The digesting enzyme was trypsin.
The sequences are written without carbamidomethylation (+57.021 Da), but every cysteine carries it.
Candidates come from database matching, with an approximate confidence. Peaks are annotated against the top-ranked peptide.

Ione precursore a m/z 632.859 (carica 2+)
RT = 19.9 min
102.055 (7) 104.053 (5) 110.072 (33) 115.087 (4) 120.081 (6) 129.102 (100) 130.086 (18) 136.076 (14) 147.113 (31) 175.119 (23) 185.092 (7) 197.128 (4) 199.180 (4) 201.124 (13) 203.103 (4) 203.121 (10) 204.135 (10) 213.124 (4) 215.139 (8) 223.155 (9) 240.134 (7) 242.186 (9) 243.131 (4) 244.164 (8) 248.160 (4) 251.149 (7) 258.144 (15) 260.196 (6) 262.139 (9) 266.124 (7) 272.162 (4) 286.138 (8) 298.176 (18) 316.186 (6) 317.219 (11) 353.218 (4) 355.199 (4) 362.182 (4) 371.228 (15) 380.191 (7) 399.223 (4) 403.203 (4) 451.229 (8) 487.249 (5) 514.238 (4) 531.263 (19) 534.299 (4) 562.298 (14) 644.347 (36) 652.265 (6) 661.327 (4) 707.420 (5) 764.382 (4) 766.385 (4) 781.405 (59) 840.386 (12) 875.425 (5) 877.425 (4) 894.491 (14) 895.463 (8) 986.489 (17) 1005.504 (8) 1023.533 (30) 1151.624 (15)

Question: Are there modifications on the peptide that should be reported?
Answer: None.

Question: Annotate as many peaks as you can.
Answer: imm. E 102.06, imm. H 110.07, y1 175.12, b2 242.19, b3-18 353.22, ELH-18 internal 362.18, b3 371.23, ELH internal 380.19, y3 403.20, y4-17 514.24, y4 531.26, y5 644.35, y6-17 764.38, y6 781.41, y7 894.49, y8 1023.53, y9 1151.62

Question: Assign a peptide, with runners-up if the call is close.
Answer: LKELHLQNNR, high

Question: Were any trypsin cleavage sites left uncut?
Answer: 1 left uncut: after K2.